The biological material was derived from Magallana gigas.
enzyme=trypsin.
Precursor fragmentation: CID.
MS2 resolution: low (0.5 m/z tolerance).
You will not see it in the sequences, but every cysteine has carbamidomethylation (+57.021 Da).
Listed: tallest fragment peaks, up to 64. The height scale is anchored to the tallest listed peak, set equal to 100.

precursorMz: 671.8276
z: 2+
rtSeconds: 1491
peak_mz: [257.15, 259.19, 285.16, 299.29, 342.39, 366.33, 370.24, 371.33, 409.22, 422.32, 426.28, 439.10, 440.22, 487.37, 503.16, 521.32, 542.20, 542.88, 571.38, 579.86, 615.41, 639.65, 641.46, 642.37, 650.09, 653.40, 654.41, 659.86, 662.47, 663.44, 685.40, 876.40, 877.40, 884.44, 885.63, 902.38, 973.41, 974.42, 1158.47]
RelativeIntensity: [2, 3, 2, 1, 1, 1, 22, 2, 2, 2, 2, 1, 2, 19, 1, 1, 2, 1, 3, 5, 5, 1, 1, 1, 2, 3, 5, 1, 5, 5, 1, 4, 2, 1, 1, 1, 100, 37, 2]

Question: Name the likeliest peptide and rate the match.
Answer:
- IAGQPPEEDTSAK (confidence 0.99)

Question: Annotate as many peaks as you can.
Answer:
ion	m/z
b4	370.24
b4 13C	371.33
y9++	487.37
y11++	579.86
y12++	615.41
y8	876.40
y8 13C	877.40
y9	973.41
y9 13C	974.42
y11	1158.47

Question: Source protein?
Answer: Transglutaminase-like domain-containing protein (A0A8W8K4D7), residues 17 to 29.

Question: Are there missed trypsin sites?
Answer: No missed cleavages.

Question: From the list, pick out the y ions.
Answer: y8, y9, y11 and y12.